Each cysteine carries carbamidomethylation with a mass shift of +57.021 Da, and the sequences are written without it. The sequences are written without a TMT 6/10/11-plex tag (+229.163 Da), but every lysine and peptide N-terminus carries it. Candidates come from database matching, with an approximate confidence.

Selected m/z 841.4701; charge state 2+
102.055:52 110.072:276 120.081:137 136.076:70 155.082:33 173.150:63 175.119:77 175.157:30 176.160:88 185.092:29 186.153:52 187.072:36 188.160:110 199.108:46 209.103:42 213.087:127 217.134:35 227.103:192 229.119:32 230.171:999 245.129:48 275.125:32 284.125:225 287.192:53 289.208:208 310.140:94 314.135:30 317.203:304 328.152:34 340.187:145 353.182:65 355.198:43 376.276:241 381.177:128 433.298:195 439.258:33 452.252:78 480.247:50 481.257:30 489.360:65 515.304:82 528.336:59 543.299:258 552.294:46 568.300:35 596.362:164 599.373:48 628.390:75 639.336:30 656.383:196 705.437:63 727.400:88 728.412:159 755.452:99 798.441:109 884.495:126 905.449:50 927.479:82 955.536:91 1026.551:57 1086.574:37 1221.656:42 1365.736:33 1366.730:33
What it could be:
1) SPELVEAMYGK [0.99]
Modified residues: only the fixed ones; Elemental formula: C70[13C]8H126N14[15N]2O22S; Error: +5.6 ppm; Explained intensity: 57%; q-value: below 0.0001; Taxon: Mus musculus; Order taken from the database: P2-E3
Annotation:
- 102.06: Imm-E
- 136.08: Imm-Y
- 230.17: cleaved tag
- 289.21: a1
- 317.20: b1
- 340.19: int PEL
- 376.28: y1
- 433.30: y2
- 439.26: int PELV
- 515.30: a3
- 543.30: b3
- 568.30: int PELVE
- 596.36: y3
- 628.39: a4
- 639.34: int PELVEA
- 656.38: b4
- 727.40: y4
- 755.45: b5
- 798.44: y5
- 884.50: b6
- 927.48: y6
- 955.54: b7
- 1026.55: y7
- 1086.57: b8
- 1365.74: y10
- 1366.73: y10 isotope

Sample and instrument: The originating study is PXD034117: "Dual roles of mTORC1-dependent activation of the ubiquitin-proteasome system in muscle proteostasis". Sample source (organism): Mus musculus. Sample details: material: skeletal muscle. Cleaved with trypsin. Instrument: Q Exactive HF.